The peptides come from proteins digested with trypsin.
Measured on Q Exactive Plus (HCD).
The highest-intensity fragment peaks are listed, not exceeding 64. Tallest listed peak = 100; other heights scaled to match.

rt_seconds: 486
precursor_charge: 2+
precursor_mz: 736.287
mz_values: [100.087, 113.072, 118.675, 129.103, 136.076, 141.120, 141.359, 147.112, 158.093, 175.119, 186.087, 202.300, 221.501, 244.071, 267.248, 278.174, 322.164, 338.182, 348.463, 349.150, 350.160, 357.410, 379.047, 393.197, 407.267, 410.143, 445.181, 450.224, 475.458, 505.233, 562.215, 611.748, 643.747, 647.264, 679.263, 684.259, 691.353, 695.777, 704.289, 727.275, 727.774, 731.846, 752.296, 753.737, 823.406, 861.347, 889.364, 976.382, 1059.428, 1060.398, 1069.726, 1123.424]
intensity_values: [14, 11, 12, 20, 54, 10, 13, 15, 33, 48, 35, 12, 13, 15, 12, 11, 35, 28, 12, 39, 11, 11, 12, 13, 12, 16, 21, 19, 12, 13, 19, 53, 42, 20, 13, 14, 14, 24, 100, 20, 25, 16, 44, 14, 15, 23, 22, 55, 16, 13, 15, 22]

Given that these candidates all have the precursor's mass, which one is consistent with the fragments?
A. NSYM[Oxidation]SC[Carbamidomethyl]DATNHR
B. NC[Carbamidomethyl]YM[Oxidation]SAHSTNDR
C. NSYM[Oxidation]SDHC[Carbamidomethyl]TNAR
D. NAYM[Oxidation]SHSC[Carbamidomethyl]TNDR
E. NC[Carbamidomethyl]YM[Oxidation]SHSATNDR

Answer D: NAYM[Oxidation]SHSC[Carbamidomethyl]TNDR. How many b and y ions does each candidate match? 2 for A, 3 for B, 2 for C, 12 for D and 3 for E.

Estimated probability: 99%
Assigned peaks: 136.076 [Imm-Y] | 158.093 [a2] | 175.119 [y1] | 186.087 [b2] | 349.150 [b3] | 445.181 [y7^2] | 505.233 [y4] | 562.215 [y9^2] | 611.748 [y10-CH4SO^2] | 643.747 [y10^2] | 647.264 [y11-CH4SO^2] | 679.263 [y11^2] | 704.289 [parent-CH4SO^2] | 727.275 [parent-H2O^2] | 727.774 [parent-NH3^2] | 752.296 [y6] | 889.364 [y7] | 976.382 [y8] | 1059.428 [y9-CH4SO] | 1123.424 [y9]